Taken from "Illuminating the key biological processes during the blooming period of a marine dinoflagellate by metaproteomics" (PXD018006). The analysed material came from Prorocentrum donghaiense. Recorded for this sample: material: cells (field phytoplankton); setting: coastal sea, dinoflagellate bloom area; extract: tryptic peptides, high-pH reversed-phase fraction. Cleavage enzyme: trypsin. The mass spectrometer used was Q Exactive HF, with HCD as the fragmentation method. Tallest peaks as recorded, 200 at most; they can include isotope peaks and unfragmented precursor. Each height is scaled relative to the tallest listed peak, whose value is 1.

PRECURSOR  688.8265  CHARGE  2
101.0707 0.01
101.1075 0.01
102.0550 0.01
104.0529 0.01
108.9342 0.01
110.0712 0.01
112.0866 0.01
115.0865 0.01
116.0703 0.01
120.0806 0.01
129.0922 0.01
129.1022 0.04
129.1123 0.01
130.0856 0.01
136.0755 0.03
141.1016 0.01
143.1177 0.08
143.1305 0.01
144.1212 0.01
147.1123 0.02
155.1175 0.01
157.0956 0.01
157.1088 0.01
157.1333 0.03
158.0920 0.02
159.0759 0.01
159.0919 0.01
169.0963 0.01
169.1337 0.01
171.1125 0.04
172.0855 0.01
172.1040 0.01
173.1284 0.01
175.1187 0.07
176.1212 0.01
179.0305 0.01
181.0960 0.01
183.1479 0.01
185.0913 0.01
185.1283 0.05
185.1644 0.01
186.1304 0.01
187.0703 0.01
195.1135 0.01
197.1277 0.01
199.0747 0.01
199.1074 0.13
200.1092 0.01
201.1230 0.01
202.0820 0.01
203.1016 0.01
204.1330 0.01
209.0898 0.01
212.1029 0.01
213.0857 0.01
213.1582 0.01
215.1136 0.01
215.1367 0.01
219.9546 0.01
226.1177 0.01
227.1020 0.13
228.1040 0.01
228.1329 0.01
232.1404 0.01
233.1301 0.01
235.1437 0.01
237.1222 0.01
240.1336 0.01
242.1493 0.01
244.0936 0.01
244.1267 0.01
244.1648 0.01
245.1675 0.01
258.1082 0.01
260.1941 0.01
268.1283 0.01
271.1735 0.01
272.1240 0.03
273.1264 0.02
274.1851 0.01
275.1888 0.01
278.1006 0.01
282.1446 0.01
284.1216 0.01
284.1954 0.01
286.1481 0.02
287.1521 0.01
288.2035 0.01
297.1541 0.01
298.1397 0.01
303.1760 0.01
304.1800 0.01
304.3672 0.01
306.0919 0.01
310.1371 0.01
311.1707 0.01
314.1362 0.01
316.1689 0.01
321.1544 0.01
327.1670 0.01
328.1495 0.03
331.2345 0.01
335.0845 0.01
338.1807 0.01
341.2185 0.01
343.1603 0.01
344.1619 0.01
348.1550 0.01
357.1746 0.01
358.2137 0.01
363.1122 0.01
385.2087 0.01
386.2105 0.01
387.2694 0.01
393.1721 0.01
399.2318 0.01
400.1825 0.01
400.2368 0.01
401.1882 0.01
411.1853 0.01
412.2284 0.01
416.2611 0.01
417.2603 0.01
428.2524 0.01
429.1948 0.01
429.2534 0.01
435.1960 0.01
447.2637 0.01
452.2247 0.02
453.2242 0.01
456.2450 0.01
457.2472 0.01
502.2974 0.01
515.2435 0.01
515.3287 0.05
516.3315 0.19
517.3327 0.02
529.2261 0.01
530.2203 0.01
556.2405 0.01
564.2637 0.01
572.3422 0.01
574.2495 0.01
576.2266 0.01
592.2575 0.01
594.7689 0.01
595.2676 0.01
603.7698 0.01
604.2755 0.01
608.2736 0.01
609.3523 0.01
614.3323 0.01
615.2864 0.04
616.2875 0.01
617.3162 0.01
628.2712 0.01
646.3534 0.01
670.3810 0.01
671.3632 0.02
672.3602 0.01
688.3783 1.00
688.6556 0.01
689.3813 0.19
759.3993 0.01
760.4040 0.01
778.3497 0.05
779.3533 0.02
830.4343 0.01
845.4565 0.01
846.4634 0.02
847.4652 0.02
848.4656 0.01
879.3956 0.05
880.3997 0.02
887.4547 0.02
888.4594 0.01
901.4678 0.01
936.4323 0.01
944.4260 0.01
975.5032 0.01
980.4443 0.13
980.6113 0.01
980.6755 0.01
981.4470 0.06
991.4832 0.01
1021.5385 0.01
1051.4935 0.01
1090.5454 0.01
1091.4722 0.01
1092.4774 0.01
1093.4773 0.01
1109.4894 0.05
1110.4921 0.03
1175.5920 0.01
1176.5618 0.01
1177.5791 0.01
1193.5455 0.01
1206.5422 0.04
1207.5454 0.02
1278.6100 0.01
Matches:
1. AVPETTYYNYR 99%
Modifications: none
Molecular formula: C63H89N15O20
Explained intensity: 26%
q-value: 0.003
Measured neutral mass: 1375.638 Da
What each peak is: y(7) 980.4443, a(2) 143.1177, y(1) 175.1187, y(7) 13C 981.4470, y(8) 1109.4894, y(6) 879.3956, y(5) 778.3497, y(4) 615.2864, y(9) 1206.5422, b(2) 171.1125, int PET 328.1495, y(8) 13C 1110.4921, imm. Y 136.0755, y(9) 13C 1207.5454, y(6) 13C 880.3997, y(3) 452.2247, y(5) 13C 779.3533, y(1)-NH3 158.0920, int PET-H2O 310.1371, y(8)-H2O 1091.4722, y(4) 13C 616.2875, y(1) 13C 176.1212, y(2) 338.1807, imm. R-NH3 112.0866, y(8)-H2O 13C 1092.4774, y(9)++ 603.7698, y(3)-NH3 435.1960, y(1)-H2O 157.1088, int PETT 429.1948, y(9)++ 13C 604.2755, imm. R 129.1123, imm. E 102.0550, y(9)-H2O++ 594.7689, y(9)-H2O++ 13C 595.2676, y(2)-NH3 321.1544, int PETTY 592.2575, int TTYY 529.2261, y(3) 13C 453.2242, a(2) 13C 144.1212